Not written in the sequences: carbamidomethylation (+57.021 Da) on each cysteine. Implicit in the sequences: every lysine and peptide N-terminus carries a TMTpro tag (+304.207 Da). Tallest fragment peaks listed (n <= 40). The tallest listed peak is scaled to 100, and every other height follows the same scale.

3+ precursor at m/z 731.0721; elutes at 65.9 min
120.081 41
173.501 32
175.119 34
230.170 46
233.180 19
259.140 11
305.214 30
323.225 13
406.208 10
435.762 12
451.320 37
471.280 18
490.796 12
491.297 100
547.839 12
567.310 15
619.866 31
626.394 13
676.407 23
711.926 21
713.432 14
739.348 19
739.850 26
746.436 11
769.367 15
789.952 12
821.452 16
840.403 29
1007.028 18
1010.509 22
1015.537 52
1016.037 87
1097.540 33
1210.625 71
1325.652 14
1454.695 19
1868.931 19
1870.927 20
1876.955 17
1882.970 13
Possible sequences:
1. KEDISGIASCVFTR [confident]
Modifications: only the fixed ones
Chemical formula: C83[13C]14H161N21[15N]4O29S
Calculated monoisotopic mass: 2190.1964 Da
Intensity explained: 50%
Bond coverage: 9 of 13
Protein: Lethal(2) giant larvae protein homolog 1 (Llgl1, Q8K4K5)
Location: 905-918
Taxon: Rattus norvegicus
Explained peaks: 491.30 b3²⁺; 1210.63 y11; 120.08 imm. F; 175.12 y1; 1097.54 y10; 619.87 b6²⁺; 305.21 intact tag; 840.40 y7; 676.41 b7²⁺; 1010.51 y9; 711.93 b8²⁺; 1454.70 y13; 769.37 y6; 1325.65 y12; 547.84 b4²⁺; 259.14 y2-NH3; 746.44 b9-H2O²⁺; 406.21 y3-NH3

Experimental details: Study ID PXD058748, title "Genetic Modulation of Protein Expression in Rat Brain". The sample was taken from Rattus norvegicus. Sample details: material: whole brain. Digestion enzyme: trypsin. Acquisition: HCD on Orbitrap Fusion.